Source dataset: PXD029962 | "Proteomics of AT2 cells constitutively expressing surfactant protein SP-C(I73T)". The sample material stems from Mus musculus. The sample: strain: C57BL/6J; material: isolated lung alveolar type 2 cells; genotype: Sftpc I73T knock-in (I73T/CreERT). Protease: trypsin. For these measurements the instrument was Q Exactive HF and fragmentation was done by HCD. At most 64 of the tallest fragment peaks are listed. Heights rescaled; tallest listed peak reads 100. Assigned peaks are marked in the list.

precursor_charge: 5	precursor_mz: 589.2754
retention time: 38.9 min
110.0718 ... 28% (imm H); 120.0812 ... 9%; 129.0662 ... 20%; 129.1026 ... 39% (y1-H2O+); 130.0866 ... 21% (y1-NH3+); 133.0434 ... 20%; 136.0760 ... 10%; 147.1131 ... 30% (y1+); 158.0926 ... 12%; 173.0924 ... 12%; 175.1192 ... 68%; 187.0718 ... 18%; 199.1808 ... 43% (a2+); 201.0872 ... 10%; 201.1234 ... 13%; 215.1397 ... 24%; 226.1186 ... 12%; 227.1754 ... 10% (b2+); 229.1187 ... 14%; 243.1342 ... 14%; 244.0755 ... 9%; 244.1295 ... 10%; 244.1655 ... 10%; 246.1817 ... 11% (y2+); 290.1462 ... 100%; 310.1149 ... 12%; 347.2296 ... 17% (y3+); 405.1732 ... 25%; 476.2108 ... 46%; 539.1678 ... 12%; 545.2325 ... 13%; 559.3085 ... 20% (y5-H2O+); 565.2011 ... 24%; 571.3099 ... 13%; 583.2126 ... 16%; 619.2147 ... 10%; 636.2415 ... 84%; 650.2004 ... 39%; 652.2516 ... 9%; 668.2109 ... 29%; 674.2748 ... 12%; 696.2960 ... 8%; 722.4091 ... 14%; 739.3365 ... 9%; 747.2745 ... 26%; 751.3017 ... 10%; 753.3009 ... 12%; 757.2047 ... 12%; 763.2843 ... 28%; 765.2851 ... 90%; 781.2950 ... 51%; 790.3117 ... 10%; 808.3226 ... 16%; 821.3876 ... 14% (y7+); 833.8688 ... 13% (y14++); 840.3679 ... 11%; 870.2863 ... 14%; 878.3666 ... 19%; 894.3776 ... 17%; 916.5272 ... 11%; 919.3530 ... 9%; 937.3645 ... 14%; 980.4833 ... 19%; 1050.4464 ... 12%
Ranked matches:
#1 ILEGDHGSPAGEIDDEDKDKDETETVK (60%)
#2 none of these (40%)
Neutral mass: 2941.341 Da